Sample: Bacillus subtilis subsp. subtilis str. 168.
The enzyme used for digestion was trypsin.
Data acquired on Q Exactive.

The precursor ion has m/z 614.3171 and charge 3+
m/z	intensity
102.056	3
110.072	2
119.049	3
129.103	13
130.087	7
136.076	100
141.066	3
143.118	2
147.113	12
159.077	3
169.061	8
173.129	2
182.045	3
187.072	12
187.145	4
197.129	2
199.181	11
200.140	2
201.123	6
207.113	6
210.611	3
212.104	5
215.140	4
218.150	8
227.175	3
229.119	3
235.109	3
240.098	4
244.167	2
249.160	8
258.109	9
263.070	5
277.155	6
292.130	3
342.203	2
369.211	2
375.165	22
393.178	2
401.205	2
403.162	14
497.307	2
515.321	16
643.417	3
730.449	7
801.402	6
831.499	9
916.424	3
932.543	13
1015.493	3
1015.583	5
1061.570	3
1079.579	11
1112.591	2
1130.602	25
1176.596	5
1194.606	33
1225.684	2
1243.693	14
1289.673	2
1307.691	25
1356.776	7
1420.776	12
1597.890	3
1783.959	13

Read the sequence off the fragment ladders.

The precursor m/z of 614.3171 at charge 3+ translates to a neutral mass of 1839.929 Da.

y series, C-terminal residue first, counted from water plus a proton (19.018):
y1 147.113: +128.095 = K
y2 218.150: +71.037 = A
y ion 515.321: +297.171 = an unread stretch
y ion 643.417: +128.096 = K
y ion 730.449: +87.032 = S
y ion 831.499: +101.050 = T
y ion 932.543: +101.044 = T
y ion 1079.579: +147.036 = M(+15.99)
y ion 1194.606: +115.027 = D
y ion 1307.691: +113.085 = L/I
y ion 1420.776: +113.085 = L/I
Going from the last y ion to the whole peptide (MH+): 420.16 = an unread stretch

b series read N-terminus first; origin at a proton (1.007):
b ion 187.072: +186.065 = tentatively W, or A + D, or E + G, order unknown
b ion 258.109: +71.037 = A

Joining the ladders at b 258.109 and y 1420.776: 163.06 = Y

The steps fix (186.065 Da)AYLLDM[Oxidation]TTSK(297.171 Da)AK, where a mass stands for residues that they leave open. Each L may be isoleucine.

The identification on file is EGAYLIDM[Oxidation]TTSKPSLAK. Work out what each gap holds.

The gap of 186.065 is EG, calculated 186.064.
The gap of 297.171 is PSL, calculated 297.169.
Peptide mass: 1839.929 Da (calculated).

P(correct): 99%
Matched peaks:
102.06 → a1
129.10 → y1-18
130.09 → y1-17
136.08 → Imm-Y
147.11 → y1
159.08 → a2
169.06 → b2-18
187.07 → b2
199.18 → int(LI-28)
200.14 → y2-18
201.12 → y2-17
207.11 → int(AY-28)
218.15 → y2
227.18 → int(LI)
229.12 → int(ID)
235.11 → int(AY)
240.10 → b3-18
249.16 → y5-18^2
258.11 → b3
263.07 → int(DM[Oxidation])
277.16 → int(YL)
292.13 → int(GAY)
342.20 → int(LID)
369.21 → int(PSLA)
403.16 → b4-18
497.31 → y5-18
515.32 → y5
643.42 → y6
730.45 → y7
831.50 → y8
932.54 → y9
1015.58 → y10-64
1061.57 → y10-18
1079.58 → y10
1130.60 → y11-64
1176.60 → y11-18
1194.61 → y11
1243.69 → y12-64
1289.67 → y12-18
1307.69 → y12
1356.78 → y13-64
1420.78 → y13